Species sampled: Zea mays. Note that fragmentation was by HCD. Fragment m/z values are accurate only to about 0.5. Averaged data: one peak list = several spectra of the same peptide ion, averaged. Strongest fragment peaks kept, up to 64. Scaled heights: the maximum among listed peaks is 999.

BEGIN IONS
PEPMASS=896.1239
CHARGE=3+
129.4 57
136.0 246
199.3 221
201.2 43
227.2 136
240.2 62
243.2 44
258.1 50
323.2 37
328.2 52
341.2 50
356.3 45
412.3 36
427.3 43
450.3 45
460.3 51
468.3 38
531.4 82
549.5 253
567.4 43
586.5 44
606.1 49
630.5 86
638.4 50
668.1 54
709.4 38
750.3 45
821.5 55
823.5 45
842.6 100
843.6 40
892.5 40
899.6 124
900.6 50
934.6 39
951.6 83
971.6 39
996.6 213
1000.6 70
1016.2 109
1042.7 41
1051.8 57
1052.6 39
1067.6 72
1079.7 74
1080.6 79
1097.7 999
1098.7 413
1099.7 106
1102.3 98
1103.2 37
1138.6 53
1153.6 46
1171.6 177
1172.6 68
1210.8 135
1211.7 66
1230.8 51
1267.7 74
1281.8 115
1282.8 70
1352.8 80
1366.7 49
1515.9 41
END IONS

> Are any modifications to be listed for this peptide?
No modification to report.

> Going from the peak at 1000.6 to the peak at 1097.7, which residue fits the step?
The difference is 97.1, which corresponds to proline (P), residue mass 97.1.

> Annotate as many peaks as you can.
136.0 (imm. Y), 199.3 (a2), 227.2 (b2), 328.2 (a3), 356.3 (b3), 450.3 (y9²⁺), 460.3 (y4), 531.4 (y5), 549.5 (y11²⁺), 567.4 (b5-H2O), 630.5 (y6), 638.4 (b6-H2O), 842.6 (y8), 843.6 (y8 iso1), 899.6 (y9), 900.6 (y9 iso1), 1000.6 (y10), 1016.2 (y20²⁺), 1051.8 (y21²⁺), 1079.7 (y11-H2O), 1080.6 (y11-NH3), 1097.7 (y11), 1098.7 (y11 iso1), 1102.3 (y22²⁺), 1153.6 (b11-H2O), 1171.6 (b11), 1172.6 (b11 iso1), 1210.8 (y12), 1211.7 (y12 iso1), 1230.8 (y24²⁺), 1281.8 (y13), 1282.8 (y13 iso1), 1352.8 (y14), 1515.9 (y15)

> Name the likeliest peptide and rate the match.
#1 LLEQTAGEEAEYAALPTGPDVAANKK | 0.99

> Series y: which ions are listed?
y4, y5, y6, y8, y9, y10, y11, y12, y13, y14, y15, y20, y21, y22 and y24.

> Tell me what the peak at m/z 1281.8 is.
m/z 1281.8 represents y13, namely the last 13 residues (ALPTGPDVAANKK), charge 1+.

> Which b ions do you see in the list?
b2, b3 and b11.

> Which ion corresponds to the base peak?
The signal at m/z 1097.7 is annotated y11: the last 11 residues (PTGPDVAANKK), charge 1+.